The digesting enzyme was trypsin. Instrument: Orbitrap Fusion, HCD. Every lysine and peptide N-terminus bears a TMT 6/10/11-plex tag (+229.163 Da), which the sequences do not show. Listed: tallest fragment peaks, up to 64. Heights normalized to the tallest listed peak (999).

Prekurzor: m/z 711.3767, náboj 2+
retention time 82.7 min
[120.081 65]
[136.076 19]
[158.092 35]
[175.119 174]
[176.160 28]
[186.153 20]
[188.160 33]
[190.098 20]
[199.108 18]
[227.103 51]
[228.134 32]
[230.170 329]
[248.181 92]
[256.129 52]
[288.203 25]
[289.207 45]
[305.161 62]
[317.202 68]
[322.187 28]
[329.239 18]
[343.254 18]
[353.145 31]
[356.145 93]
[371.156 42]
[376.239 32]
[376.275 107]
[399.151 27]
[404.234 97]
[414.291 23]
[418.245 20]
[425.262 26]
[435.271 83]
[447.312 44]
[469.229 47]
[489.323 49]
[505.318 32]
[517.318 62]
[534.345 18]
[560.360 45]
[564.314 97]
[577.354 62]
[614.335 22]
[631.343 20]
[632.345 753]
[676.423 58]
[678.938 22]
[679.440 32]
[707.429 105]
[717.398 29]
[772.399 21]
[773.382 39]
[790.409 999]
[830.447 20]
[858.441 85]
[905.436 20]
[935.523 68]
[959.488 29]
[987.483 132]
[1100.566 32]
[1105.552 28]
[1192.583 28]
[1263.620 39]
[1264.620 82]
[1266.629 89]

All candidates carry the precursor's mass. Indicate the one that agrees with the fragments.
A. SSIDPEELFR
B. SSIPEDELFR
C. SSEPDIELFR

SSIDPEELFR, labeled A. Matched b and y fragment ions: 14 for A, 12 for B and 10 for C.

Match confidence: 99%
Assignments: y1 at 175.119 | y2 at 322.187 | y3 at 435.271 | y4 at 564.314 | y6 at 790.409 | y7 at 905.436 | y9 at 1105.552 | b1 at 317.202 | b2 at 404.234 | b3 at 517.318 | b4 at 632.345 | b6 at 858.441 | b7 at 987.483 | b8 at 1100.566 | y1-NH3 at 158.092 | y2-NH3 at 305.161 | y3-NH3 at 418.245 | y6-H2O at 772.399 | y6-NH3 at 773.382 | b4-H2O at 614.335 | a1 at 289.207 | a2 at 376.239 | a3 at 489.323 | a6 at 830.447 | a7 at 959.488 | internal-PE-CO at 199.108 | internal-PE at 227.103 | internal-PEE at 356.145 | internal-PEEL at 469.229 | imm. F at 120.081 | whole tag at 230.170